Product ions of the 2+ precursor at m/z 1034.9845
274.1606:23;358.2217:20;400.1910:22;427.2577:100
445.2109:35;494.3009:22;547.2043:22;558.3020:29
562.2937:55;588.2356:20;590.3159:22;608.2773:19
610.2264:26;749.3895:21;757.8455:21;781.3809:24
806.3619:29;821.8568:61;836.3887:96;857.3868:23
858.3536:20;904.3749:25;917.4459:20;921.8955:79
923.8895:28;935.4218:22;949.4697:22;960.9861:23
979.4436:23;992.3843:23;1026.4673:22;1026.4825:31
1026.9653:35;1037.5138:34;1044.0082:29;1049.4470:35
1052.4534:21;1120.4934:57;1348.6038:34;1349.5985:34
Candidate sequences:
1) IIEAMYDLANEEDRSGDK | 99%
Mods: none | Elemental formula: C86H137N23O34S | Calculated monoisotopic mass: 2067.9419 Da | Error: +6.1 ppm | Intensity explained: 60% | Cleavages seen: 11 of 17 | Observed mass: 2067.954 Da | Residues whose order the peaks leave open: E12-D13, R14-K18
Peak identities: 427.26 (b4), 836.39 (b7), 921.90 (y16^2+), 821.86 (y14^2+), 1120.49 (y10), 562.29 (y5), 1026.97 (prec-NH3^2+ iso1), 445.21 (int IEAM), 1049.45 (y9), 1349.60 (y12 iso1), 1348.60 (y12), 558.30 (b5), 806.36 (y7), 857.39 (y15^2+), 1026.47 (prec-NH3^2+), 949.47 (b8), 935.42 (y8), 608.28 (y11-H2O^2+)

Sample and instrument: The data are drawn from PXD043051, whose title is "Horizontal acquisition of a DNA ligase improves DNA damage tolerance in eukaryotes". The material is from Adineta vaga. Conditions of this sample: material: whole animal soluble protein extract. Proteolysis: trypsin. Instrument: timsTOF Pro.